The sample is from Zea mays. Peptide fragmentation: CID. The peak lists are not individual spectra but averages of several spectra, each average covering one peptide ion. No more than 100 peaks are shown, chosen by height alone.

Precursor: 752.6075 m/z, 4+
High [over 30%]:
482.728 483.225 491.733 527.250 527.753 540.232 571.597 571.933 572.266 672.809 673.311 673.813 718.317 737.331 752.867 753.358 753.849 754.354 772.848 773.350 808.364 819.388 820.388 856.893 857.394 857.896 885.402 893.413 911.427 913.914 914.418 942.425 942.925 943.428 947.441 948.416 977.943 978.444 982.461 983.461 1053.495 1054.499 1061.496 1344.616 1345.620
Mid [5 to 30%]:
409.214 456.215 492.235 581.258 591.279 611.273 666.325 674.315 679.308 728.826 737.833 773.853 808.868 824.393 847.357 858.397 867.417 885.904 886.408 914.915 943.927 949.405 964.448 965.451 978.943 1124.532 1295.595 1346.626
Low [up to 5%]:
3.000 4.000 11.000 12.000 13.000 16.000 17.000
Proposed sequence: WVATHASASAAAGGGPAAEPWLTEHGDFSR
Estimated probability: 0.99
Mods: none
Molecular formula: C133H191N39O42
Explained intensity: 78%
Assignments: 409.21 -> y3 | 456.22 -> b9^2 | 482.73 -> b10-H2O^2 | 483.23 -> b10-H2O^2+i | 491.73 -> b10^2 | 492.24 -> b10^2+i | 527.25 -> b11^2 | 527.75 -> b11^2+i | 571.60 -> y15^3 | 571.93 -> y15^3+i | 572.27 -> y15^3+2i | 581.26 -> y5 | 591.28 -> b13^2 | 666.33 -> b6 | 672.81 -> y11^2 | 673.31 -> y11^2+i | 673.81 -> y11^2+2i | 674.32 -> y11^2+3i | 718.32 -> y6 | 737.33 -> y12^2 | 737.83 -> y12^2+i | 772.85 -> y13^2 | 773.35 -> y13^2+i | 773.85 -> y13^2+2i | 808.36 -> y14^2 | 808.87 -> y14^2+i | 824.39 -> b8 | 847.36 -> y7 | 856.89 -> y15^2 | 857.39 -> y15^2+i | 857.90 -> y15^2+2i | 858.40 -> y15^2+3i | 885.40 -> y16^2 | 885.90 -> y16^2+i | 886.41 -> y16^2+2i | 893.41 -> b9-H2O | 911.43 -> b9 | 913.91 -> y17^2 | 914.42 -> y17^2+i | 914.92 -> y17^2+2i | 942.43 -> y18^2 | 942.93 -> y18^2+i | 943.43 -> y18^2+2i | 943.93 -> y18^2+3i | 964.45 -> b10-H2O | 965.45 -> b10-H2O+i | 977.94 -> y19^2 | 978.44 -> y19^2+i | 978.94 -> y19^2+2i | 982.46 -> b10 | 983.46 -> b10+i | 1053.50 -> b11 | 1054.50 -> b11+i | 1124.53 -> b12 | 1295.60 -> b15 | 1344.62 -> y11 | 1345.62 -> y11+i | 1346.63 -> y11+2i